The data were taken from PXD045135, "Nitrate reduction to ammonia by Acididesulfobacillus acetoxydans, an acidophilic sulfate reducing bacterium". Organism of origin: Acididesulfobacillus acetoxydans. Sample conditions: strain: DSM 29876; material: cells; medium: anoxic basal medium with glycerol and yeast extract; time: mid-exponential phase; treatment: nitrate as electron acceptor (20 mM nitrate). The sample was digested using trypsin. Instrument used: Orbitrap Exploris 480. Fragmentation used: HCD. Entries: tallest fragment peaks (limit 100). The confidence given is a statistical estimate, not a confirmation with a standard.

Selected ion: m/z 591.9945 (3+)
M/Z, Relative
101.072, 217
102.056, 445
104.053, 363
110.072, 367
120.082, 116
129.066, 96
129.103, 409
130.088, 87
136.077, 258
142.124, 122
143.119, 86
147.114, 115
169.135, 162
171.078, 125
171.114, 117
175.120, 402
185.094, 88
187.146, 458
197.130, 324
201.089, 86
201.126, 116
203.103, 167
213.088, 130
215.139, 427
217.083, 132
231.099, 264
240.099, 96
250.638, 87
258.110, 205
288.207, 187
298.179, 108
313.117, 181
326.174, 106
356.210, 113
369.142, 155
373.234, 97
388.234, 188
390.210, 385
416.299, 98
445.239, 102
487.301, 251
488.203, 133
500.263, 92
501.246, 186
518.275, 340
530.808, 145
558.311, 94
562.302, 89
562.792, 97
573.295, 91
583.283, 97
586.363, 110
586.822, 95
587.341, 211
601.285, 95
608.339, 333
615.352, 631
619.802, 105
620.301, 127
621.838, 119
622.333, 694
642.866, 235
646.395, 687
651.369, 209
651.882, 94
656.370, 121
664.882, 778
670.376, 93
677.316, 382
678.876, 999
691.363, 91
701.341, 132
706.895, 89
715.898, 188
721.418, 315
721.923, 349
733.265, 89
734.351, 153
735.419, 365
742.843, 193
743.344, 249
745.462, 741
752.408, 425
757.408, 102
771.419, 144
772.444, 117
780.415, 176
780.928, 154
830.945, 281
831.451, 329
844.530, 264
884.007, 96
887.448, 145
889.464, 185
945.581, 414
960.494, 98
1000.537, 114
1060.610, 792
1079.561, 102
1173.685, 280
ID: ITEEQIDTVVTEIKR
Est. probability: 99%
Chemical formula: C76H132N20O28 | Precursor error: +5.4 ppm | Matched intensity: 36% | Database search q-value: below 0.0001 | From protein: DegT/DnrJ/EryC1/StrS aminotransferase family (DEACI_2080, A0A8S0W5I1) | Order not fixed by the main ion series: T11-E12, I13-K14
Fragment annotation:
| m/z | ion |
|---|---|
| 175.120 | y1+ |
| 416.299 | y3+ |
| 646.395 | y5+ |
| 745.462 | y6+ |
| 373.234 | y6++ |
| 844.530 | y7+ |
| 945.581 | y8+ |
| 1060.610 | y9+ |
| 530.808 | y9++ |
| 1173.685 | y10+ |
| 587.341 | y10++ |
| 651.369 | y11++ |
| 715.898 | y12++ |
| 780.415 | y13++ |
| 830.945 | y14++ |
| 215.139 | b2+ |
| 601.285 | b5+ |
| 642.866 | y11-NH3++ |
| 706.895 | y12-H2O++ |
| 771.419 | y13-H2O++ |
| 197.130 | b2-H2O+ |
| 326.174 | b3-H2O+ |
| 583.283 | b5-H2O+ |
| 187.146 | a2+ |
| 573.295 | a5+ |
| 488.203 | internal TEEQ |
| 101.072 | Q immonium |
| 102.056 | E immonium |
| 831.451 | y14++ 13C |